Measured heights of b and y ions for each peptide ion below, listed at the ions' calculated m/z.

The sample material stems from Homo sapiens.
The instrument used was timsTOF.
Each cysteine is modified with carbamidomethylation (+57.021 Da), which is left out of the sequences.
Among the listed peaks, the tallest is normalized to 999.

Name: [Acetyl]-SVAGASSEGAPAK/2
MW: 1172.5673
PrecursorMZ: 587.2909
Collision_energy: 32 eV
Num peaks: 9
315.203 999 y3
386.240 100 y4
443.261 496 y5
515.246 280 b6
731.321 474 b8
746.368 216 y8
788.342 177 b9
859.379 100 b10
1044.532 126 y12

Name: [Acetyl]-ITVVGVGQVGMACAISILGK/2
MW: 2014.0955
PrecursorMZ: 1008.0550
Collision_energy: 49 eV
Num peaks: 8
317.218 643 y3
430.302 652 y4
517.334 889 y5
630.419 330 y6
701.456 719 y7
861.486 999 y8
932.523 76 y9
1385.692 262 b14

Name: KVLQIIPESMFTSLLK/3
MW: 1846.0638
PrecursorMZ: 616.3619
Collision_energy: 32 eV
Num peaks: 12
291.702 999 b5(2+)
469.313 565 b4
561.361 526 y5
576.802 513 y10(2+)
582.397 585 b5
695.481 289 b6
708.429 289 y6
921.577 644 b8
926.502 66 y8
1055.544 453 y9
1139.649 145 b10
1152.597 776 y10

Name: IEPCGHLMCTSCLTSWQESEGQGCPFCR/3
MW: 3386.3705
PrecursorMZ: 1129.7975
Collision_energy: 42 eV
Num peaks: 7
335.150 999 y2
579.271 755 y4
694.298 181 b6
727.793 503 y12(2+)
796.323 346 y6
981.403 614 y8
1197.478 260 y10

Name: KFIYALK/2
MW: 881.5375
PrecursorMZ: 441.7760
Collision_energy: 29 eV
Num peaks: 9
260.197 396 y2
331.234 999 y3
389.255 314 b3
494.297 766 y4
552.318 415 b4
607.381 735 y5
623.355 402 b5
736.439 207 b6
754.450 534 y6

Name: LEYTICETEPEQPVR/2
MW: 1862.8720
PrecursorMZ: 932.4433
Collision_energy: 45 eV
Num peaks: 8
371.240 818 y3
507.245 999 b4
725.394 696 y6
854.437 818 y7
955.484 484 y8
1084.527 474 y9
1139.493 353 b9
1244.558 525 y10